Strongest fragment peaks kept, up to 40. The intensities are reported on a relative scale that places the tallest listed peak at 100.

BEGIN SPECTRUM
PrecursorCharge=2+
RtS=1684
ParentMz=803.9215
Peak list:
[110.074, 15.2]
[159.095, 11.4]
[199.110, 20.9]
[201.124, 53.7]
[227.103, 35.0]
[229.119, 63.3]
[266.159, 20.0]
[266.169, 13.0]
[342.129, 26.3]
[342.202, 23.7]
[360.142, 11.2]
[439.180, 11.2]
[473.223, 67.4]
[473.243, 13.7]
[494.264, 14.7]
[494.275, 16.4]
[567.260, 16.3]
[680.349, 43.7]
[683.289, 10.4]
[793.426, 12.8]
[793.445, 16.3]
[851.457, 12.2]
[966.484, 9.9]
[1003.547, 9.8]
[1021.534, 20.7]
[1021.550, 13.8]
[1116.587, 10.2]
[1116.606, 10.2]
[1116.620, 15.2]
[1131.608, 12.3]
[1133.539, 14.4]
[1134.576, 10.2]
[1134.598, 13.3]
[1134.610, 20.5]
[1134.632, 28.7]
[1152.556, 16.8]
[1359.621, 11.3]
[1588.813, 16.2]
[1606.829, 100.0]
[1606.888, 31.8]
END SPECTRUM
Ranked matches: {"EVILWDHKIPEDI": 0.99}
Modifications: none | Molecular formula: C75H115N17O22 | Mass error: -7.3 ppm | Bond coverage: 7 of 12 | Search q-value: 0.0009 | Protein: Golgi-resident adenosine 3',5'-bisphosphate 3'-phosphatase (BPNT2, Q9NX62) | Position in protein: 142-154 | Neutral mass: 1605.828 Da | Order not shown by the fragments: E1-V2, H7-K8, P10-I13
Matched peaks:
| m/z | ion |
|---|---|
| 473.223 | y4 |
| 851.457 | y7 |
| 966.484 | y8 |
| 1152.556 | y9 |
| 229.119 | b2 |
| 342.202 | b3 |
| 1021.550 | b8 |
| 1134.632 | b9 |
| 1134.576 | y9-H2O |
| 1003.547 | b8-H2O |
| 1116.620 | b9-H2O |
| 201.124 | a2 |
| 342.129 | int(PED) |
| 494.275 | int(DHKI) |
| 110.074 | immonium H |

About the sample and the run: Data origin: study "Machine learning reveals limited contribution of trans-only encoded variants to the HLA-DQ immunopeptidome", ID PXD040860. Species sampled: Homo sapiens. The sample: run type: fraction series; strain: IHW09084; material: HLA-homozygous B lymphoblastoid cells; medium: RPMI with 15% fetal bovine serum and sodium pyruvate; extract: HLA-DQ-bound peptides (SPVL3 antibody affinity eluate); fraction: RP-HPLC fraction 23. Protease treatment was omitted before the peptides were measured. What were the spectra measured on? TripleTOF 5600.